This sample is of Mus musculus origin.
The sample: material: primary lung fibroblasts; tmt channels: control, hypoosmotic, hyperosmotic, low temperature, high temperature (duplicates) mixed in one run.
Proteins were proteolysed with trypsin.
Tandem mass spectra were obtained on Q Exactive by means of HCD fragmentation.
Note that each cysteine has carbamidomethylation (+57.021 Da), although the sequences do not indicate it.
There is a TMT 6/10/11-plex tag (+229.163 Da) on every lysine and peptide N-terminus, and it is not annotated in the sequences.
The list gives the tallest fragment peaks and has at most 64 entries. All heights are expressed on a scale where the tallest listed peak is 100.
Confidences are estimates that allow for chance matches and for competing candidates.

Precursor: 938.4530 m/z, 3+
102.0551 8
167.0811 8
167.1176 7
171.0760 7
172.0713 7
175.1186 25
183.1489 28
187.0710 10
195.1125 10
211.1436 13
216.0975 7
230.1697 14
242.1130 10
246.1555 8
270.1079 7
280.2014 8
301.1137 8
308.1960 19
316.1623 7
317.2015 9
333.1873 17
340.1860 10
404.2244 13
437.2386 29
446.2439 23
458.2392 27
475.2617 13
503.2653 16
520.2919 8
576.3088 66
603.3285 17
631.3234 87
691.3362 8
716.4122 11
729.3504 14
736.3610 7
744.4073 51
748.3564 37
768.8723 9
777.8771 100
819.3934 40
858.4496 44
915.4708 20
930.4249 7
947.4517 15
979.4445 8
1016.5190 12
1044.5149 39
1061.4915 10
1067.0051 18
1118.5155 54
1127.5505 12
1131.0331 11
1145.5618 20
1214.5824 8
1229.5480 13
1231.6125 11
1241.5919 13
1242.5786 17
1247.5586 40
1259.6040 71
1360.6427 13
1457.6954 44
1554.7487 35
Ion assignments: 175.1186 (y1), 246.1555 (y2), 333.1873 (y3), 404.2244 (y4), 475.2617 (y5), 576.3088 (y6), 691.3362 (y7), 748.3564 (y8), 819.3934 (y9), 947.4517 (y10), 1061.4915 (y11), 1118.5155 (y12), 1247.5586 (y13), 1360.6427 (y14), 1457.6954 (y15), 729.3504 (y15^2), 1554.7487 (y16), 777.8771 (y16^2), 317.2015 (b1), 446.2439 (b2), 503.2653 (b3), 631.3234 (b4), 744.4073 (b5), 858.4496 (b6), 915.4708 (b7), 1044.5149 (b8), 1145.5618 (b9), 1259.6040 (b10), 316.1623 (y3-NH3), 458.2392 (y5-NH3), 930.4249 (y10-NH3), 1229.5480 (y13-H2O), 768.8723 (y16-H2O^2), 1127.5505 (b9-H2O), 1241.5919 (b10-H2O), 1242.5786 (b10-NH3), 603.3285 (a4), 716.4122 (a5), 1016.5190 (a8), 1231.6125 (a10), 167.1176 (internal PP-CO), 172.0713 (internal NG), 183.1489 (internal PI-CO), 187.0710 (internal EG), 195.1125 (internal PP), 211.1436 (internal PI), 216.0975 (internal TN), 301.1137 (internal NGE), 308.1960 (internal PPI), 340.1860 (internal PIE), 437.2386 (internal PPIE), 102.0551 (Imm-E), 230.1697 (whole tag)
Putative peptide: SEGQLNGETNPPIEGNQAGDTAASAR (high)
PTMs: only the fixed ones; Elemental formula: C111[13C]4H186N35[15N]O46; Bond coverage: 25 of 25; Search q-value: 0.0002; Taxon: Mus musculus; Neutral mass: 2812.337 Da